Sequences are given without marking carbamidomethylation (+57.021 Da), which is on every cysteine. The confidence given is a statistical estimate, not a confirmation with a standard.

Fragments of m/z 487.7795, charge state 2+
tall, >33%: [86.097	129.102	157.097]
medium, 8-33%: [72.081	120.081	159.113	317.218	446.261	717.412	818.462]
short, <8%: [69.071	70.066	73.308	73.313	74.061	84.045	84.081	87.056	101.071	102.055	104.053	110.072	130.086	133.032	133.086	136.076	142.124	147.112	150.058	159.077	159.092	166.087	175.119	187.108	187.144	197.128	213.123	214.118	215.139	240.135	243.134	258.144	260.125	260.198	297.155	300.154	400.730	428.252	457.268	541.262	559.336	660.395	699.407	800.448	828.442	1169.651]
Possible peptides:
1. [+43.0058]-ITGTIEGLK: 85%
2. another sequence or form: 15%
PTMs: carbamylation on the N-terminus | Backbone bonds with an ion: 8 of 8 | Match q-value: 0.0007 | Protein: Superoxide dismutase [Cu-Zn] (NEMVEDRAFT_v1g165732, A7S2P2) | Taxon: Nematostella vectensis | Measured neutral mass: 973.544 Da
Interpreted peaks: imm T (74.061), imm E-H2O (84.045), imm K-NH3 (84.081), imm L/I (86.097), imm E (102.055), a1 (129.102), y1-NH3 (130.086), y1 (147.112), b1 (157.097), TG internal (159.077), TI-CO internal (187.144), TI-H2O internal (197.128), TI internal (215.139), b2-H2O (240.135), IE internal (243.134), b2 (258.144), TGT internal (260.125), y2 (260.198), b3-H2O (297.155), IEG internal (300.154), y3 (317.218), y8-H2O++ (400.730), y4-H2O (428.252), y4 (446.261), y5 (559.336), y6 (660.395), y7-H2O (699.407), y7 (717.412), y8-H2O (800.448), y8 (818.462), b8 (828.442)

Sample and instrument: Sample from Nematostella vectensis. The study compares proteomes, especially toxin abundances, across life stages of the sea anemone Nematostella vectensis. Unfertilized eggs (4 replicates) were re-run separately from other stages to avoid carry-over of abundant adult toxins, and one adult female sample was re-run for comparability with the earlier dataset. The peptides result from digestion with trypsin. Instrument: Q Exactive. Where isotope peaks gave a fragment's charge, it was converted to its singly charged m/z.